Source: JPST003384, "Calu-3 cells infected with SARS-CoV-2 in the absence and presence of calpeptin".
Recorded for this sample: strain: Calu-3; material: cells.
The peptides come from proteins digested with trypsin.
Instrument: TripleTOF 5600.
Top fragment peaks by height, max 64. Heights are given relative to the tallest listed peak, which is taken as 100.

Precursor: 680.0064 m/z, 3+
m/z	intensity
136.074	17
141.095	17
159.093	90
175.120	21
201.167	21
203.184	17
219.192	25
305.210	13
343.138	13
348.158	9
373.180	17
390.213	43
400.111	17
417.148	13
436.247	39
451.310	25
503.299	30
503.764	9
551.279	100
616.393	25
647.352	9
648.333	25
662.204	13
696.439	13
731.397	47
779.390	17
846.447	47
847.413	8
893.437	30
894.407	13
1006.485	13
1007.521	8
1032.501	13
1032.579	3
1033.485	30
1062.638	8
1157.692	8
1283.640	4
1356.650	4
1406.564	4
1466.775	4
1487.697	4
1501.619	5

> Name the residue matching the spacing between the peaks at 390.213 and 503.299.
That is a gap of 113.086, so it matches leucine or isoleucine (L/I) (residue mass 113.084).

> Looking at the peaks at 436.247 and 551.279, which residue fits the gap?
Observed difference: 115.032. Matching residue: aspartate (D). Residue mass: 115.027.

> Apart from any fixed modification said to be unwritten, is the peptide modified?
Yes. Present: an iTRAQ 8-plex tag on the N-terminus.

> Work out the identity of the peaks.
175.120 y1 +R
390.213 y3 +TN
503.299 y4 +I
731.397 y6 +DI
846.447 y7 +D
1032.501 y8 +W
436.247 b1 +[iTRAQ8plex]-M
551.279 b2 +D
648.333 b3 +P
1006.485 b6 +MNI
373.180 y3-NH3
159.093 imm W
305.210 tag ion

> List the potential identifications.
[iTRAQ8plex]-MDPMNIWDDIITNR, 0.99

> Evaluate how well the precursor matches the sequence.
Theoretical m/z = 680.0062, thus error = +0.4 ppm.

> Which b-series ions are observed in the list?
b1, b2, b3 and b6.

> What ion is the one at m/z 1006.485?
The peak at m/z 1006.485 comes from b6, that is, the first 6 residues (MDPMNI), charge 1+.